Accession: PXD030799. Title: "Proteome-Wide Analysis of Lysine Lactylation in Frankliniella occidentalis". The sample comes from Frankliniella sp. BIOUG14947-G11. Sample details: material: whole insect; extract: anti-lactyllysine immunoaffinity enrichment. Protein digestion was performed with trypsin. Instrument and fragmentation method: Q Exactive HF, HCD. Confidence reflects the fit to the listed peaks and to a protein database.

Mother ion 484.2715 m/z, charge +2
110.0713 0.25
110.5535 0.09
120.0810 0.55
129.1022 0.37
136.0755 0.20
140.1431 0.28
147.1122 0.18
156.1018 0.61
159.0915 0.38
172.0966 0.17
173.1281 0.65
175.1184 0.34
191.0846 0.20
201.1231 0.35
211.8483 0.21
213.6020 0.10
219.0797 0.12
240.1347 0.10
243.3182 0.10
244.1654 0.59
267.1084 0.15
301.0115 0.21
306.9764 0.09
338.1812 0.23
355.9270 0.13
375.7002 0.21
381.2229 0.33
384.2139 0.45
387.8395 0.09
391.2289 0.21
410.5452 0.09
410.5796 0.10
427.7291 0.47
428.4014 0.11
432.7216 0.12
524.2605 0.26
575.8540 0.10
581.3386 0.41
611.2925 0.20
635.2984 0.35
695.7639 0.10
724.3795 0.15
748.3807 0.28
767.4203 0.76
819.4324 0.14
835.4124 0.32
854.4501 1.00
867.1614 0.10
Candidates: {"LSWK[Lactyl]HPK": "90%"}
Modifications: lactylation on K4
Calculated mass: 966.5287 Da
Mass error: -0.3 ppm
Bonds covered: 6 of 6
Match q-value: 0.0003
Measured neutral mass: 966.528 Da
Stretches of unproven order: none
Marked peaks:
y1: 147.11
y2: 244.17
y3: 381.22
y4: 581.34
y5: 767.42
y5++: 384.21
y6: 854.45
y6++: 427.73
b2: 201.12
b5: 724.38
y1-H2O: 129.10
y5-NH3++: 375.70
a2: 173.13
internal-K[Lactyl]H: 338.18
internal-WK[Lactyl]H: 524.26
internal-SWK[Lactyl]H: 611.29
immonium H: 110.07
immonium W: 159.09